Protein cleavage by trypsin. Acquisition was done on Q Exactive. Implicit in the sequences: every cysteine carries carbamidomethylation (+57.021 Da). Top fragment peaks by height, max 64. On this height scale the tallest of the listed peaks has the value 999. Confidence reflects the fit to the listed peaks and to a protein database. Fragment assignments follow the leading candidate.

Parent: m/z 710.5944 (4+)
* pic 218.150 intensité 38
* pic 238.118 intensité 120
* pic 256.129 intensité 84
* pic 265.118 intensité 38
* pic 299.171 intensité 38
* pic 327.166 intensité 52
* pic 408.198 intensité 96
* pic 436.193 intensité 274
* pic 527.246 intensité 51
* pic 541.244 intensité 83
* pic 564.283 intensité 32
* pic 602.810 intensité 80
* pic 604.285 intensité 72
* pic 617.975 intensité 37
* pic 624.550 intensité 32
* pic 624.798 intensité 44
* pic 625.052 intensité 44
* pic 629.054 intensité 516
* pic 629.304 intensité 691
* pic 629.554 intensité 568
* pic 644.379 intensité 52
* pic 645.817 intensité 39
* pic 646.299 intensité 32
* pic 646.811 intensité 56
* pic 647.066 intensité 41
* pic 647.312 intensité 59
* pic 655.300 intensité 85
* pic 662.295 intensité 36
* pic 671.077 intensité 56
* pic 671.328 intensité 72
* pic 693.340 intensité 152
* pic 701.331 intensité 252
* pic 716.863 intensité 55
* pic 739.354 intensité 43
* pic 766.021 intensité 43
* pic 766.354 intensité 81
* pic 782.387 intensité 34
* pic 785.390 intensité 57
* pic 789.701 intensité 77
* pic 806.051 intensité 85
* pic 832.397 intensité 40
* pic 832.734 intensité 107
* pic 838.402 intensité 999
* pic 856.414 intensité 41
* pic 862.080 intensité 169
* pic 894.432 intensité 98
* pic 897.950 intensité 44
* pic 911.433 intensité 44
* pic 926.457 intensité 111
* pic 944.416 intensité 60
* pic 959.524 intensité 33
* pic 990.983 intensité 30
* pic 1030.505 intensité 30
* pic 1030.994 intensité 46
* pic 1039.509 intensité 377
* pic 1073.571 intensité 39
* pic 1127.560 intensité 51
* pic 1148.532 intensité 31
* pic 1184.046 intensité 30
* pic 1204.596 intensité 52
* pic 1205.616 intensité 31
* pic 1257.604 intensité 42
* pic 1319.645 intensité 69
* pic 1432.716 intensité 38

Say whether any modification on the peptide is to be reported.
The answer is no.

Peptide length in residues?
Its length is 29 residues.

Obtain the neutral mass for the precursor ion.
2838.348 Da, the result of (m/z minus 1.00728) times 4.

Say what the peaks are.
218.150: y(2) | 644.379: y(6) | 959.524: y(9) | 1073.571: y(10) | 1204.596: y(11) | 602.810: y(11)^2 | 1319.645: y(12) | 1432.716: y(13) | 716.863: y(13)^2 | 785.390: y(14)^2 | 897.950: y(17)^2 | 926.457: y(18)^2 | 617.975: y(18)^3 | 990.983: y(19)^2 | 1039.509: y(20)^2 | 693.340: y(20)^3 | 806.051: y(24)^3 | 838.402: y(25)^3 | 862.080: y(26)^3 | 646.811: y(26)^4 | 894.432: y(27)^3 | 671.077: y(27)^4 | 256.129: b(3) | 327.166: b(4) | 1030.505: y(20)-H2O^2 | 1030.994: y(20)-NH3^2 | 238.118: b(3)-H2O | 299.171: a(4) | 436.193: int. PGSGH | 647.066: y(26)^4 13C | 647.312: y(26)^4 13C2 | 671.328: y(27)^4 13C

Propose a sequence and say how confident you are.
1. ASPAPGSGHPEGPGAHLDMNSLDRAQAAK, 99%